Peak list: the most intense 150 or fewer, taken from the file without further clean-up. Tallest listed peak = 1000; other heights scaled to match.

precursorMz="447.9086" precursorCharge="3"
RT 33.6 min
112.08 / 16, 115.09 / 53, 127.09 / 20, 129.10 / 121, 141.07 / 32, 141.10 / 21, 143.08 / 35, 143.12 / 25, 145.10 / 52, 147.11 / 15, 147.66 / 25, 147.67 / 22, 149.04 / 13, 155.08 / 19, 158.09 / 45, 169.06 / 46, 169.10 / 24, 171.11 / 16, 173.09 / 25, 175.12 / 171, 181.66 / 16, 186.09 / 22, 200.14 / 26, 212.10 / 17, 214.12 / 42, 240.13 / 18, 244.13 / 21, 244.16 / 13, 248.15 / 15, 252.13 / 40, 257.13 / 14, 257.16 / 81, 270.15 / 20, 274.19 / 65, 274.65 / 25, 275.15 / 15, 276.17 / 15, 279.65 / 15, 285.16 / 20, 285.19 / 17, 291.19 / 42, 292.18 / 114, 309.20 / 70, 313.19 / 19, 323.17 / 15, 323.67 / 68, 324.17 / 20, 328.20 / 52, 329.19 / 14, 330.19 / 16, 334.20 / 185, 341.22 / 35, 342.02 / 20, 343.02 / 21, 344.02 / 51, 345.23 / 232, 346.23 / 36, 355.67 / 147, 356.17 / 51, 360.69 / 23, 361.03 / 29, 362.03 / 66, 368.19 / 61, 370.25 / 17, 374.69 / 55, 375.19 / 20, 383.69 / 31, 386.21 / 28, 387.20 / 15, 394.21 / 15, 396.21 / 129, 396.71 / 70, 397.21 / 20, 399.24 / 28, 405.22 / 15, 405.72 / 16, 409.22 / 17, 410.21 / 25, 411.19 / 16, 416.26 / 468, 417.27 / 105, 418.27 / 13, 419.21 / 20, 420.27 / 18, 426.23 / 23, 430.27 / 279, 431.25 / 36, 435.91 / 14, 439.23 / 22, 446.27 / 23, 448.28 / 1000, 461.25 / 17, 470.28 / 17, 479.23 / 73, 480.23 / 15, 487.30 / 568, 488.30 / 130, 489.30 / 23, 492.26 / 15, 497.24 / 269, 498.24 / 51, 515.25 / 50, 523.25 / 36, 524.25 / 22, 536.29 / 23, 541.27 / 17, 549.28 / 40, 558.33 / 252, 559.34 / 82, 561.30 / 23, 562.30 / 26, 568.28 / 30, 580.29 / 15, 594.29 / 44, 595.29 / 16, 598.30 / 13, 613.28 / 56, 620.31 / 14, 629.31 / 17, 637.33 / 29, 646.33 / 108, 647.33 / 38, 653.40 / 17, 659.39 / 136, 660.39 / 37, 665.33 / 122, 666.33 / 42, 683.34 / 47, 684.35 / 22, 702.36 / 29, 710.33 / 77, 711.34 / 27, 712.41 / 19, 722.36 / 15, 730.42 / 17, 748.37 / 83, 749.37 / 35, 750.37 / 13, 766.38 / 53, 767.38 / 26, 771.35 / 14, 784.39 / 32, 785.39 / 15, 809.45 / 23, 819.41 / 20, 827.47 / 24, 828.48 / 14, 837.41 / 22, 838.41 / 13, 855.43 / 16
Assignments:
| m/z | ion |
|---|---|
| 175.12 | y1 +R |
| 274.19 | y2 +V |
| 345.23 | y3 +A |
| 416.26 | y4 +A |
| 487.30 | y5 +A |
| 558.33 | y6 +A |
| 659.39 | y7 +T |
| 330.19 | y7++ |
| 730.42 | y8 +A |
| 827.47 | y9 +P |
| 386.21 | b4 |
| 515.25 | b5 +E |
| 683.34 | b7 +PA |
| 784.39 | b8 +T |
| 855.43 | b9 +A |
| 158.09 | y1-NH3 |
| 257.16 | y2-NH3 |
| 328.20 | y3-NH3 |
| 399.24 | y4-NH3 |
| 470.28 | y5-NH3 |
| 712.41 | y8-H2O |
| 169.06 | b2-H2O |
| 368.19 | b4-H2O |
| 497.24 | b5-H2O |
| 594.29 | b6-H2O |
| 665.33 | b7-H2O |
| 766.38 | b8-H2O |
| 383.69 | b8-H2O++ |
| 837.41 | b9-H2O |
| 419.21 | b9-H2O++ |
| 115.09 | int. AA-CO |
| 141.10 | int. PA-CO |
| 143.08 | int. AA |
| 143.12 | int. AV-CO |
| 145.10 | int. AT-CO |
| 155.08 | int. AT-H2O |
| 169.10 | int. PA |
| 171.11 | int. AV |
| 173.09 | int. AT |
| 200.14 | int. AK |
| 214.12 | int. AAA |
| 244.13 | int. ATA |
| 252.13 | int. PAT-H2O |
| 270.15 | int. PAT |
| 285.16 | int. AAAA |
| 313.19 | int. AAAV |
| 426.23 | int. AKEP |
| 346.23 | y3 M+1 |
| 417.27 | y4 M+1 |
| 418.27 | y4 M+2 |
| 488.30 | y5 M+1 |
| 489.30 | y5 M+2 |
| 498.24 | b5-H2O M+1 |
| 559.34 | y6 M+1 |
| 595.29 | b6-H2O M+1 |
| 660.39 | y7 M+1 |
| 666.33 | b7-H2O M+1 |
| 684.35 | b7 M+1 |
| 767.38 | b8-H2O M+1 |
| 785.39 | b8 M+1 |
| 828.48 | y9 M+1 |
| 838.41 | b9-H2O M+1 |
Likeliest peptide: EGAKEPATAAAAVR
Probability correct: 0.99
Modified residues: none; Chemical formula: C56H96N18O20; Calculated monoisotopic mass: 1340.7048 Da; Error: -0.6 ppm; Backbone bonds with an ion: 10 of 13; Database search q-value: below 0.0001; Source protein: DNA ADP-ribosyl glycohydrolase (darG, O53605); Taxon: Mycobacterium tuberculosis; Neutral mass: 1340.704 Da; Order taken from the database: E1-K4

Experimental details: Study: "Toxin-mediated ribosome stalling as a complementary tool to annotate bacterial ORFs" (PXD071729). Material from Mycobacterium tuberculosis H37Rv was analysed. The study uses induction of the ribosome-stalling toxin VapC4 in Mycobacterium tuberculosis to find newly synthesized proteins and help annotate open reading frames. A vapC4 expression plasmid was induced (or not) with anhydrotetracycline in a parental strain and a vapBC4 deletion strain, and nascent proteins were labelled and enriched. Peptides were generated by digestion with trypsin. MS instrument: Orbitrap Eclipse.